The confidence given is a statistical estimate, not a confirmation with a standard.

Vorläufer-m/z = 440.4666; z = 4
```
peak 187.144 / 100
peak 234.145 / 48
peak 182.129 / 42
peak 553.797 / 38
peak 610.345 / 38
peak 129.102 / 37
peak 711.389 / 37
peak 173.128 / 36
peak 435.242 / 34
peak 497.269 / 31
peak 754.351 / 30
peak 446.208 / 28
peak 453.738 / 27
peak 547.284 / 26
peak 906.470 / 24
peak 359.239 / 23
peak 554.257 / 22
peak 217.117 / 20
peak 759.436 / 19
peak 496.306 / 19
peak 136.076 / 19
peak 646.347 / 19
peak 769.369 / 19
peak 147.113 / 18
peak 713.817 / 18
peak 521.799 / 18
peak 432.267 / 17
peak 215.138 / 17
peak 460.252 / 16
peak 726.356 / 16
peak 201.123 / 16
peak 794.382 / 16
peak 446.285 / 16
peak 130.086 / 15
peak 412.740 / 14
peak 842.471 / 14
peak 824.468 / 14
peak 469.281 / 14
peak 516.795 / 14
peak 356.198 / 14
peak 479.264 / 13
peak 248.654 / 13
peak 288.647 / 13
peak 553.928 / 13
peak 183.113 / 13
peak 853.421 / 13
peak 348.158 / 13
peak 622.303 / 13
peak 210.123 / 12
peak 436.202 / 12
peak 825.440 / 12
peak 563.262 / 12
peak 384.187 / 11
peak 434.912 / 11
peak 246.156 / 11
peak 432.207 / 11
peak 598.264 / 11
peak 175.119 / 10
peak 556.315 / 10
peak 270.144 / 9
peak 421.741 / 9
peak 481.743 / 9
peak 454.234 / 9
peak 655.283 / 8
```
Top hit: VYRYDGVHFSVSDSK (99%)
Calculated monoisotopic mass: 1757.8373 Da
Error: -0.0 ppm
Share of listed intensity explained: 24%
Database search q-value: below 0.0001
Taxon: Mus musculus
Order taken from the database: Y2-R3, Y4-G6, S10-V11, S12-D13
Fragment annotation: 129.102 y1-H2O | 130.086 y1-NH3 | 136.076 imm. Y | 147.113 y1 | 210.123 b3 2+ | 217.117 y2-NH3 | 234.145 y2 | 436.202 y4 | 553.928 y14 3+ | 554.257 y14 3+ M+1 | 622.303 y6 | 726.356 a6 | 754.351 b6 | 769.369 y7 | 853.421 b7
Likely interfering peptide: TLTVM[+15.9949]LVDERK (3+, m/z 440.91): 215.138 b2 | 547.284 y4 | 646.347 y5 | 759.436 y6 | 906.470 y7

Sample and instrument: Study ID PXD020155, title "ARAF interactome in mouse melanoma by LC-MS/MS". Origin (species): Mus musculus. Cleaved with trypsin. Recorded with HCD fragmentation (instrument: Q Exactive HF-X).